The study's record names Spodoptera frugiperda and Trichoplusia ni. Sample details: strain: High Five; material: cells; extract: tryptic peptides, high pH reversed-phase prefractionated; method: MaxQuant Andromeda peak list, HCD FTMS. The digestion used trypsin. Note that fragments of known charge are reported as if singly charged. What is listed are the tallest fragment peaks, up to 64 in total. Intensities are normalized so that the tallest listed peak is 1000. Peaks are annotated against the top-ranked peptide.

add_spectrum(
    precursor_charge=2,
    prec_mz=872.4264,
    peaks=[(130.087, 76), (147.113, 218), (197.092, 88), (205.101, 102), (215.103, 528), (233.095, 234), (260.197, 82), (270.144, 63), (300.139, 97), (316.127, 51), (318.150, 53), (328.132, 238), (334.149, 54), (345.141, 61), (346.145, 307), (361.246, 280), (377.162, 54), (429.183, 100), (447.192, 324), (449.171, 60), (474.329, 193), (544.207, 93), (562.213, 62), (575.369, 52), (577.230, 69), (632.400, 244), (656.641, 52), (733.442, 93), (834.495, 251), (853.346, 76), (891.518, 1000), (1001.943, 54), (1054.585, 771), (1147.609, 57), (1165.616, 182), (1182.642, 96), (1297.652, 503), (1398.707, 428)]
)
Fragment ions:
m/z 130.087: y1-NH3
m/z 147.113: y1
m/z 197.092: b2-H2O
m/z 205.101: TM-CO internal
m/z 215.103: b2
m/z 233.095: TM internal
m/z 260.197: y2
m/z 318.150: a3
m/z 328.132: b3-H2O
m/z 345.141: TDQ internal
m/z 346.145: b3
m/z 361.246: y3
m/z 429.183: b4-H2O
m/z 447.192: b4
m/z 449.171: TMTD internal
m/z 474.329: y4
m/z 544.207: b5-H2O
m/z 562.213: b5
m/z 575.369: y5
m/z 632.400: y6
m/z 733.442: y7
m/z 834.495: y8
m/z 853.346: b7
m/z 891.518: y9
m/z 1054.585: y10
m/z 1165.616: y11-NH3
m/z 1182.642: y11
m/z 1297.652: y12
m/z 1398.707: y13
Ranking:
#1 [+42.0106]-ATMTDQYGTTGTLTLK | 99%
Modified residues: acetylation on the N-terminus
Calculated monoisotopic mass: 1742.8397 Da
Error: -0.8 ppm
Bonds covered: 14 of 15
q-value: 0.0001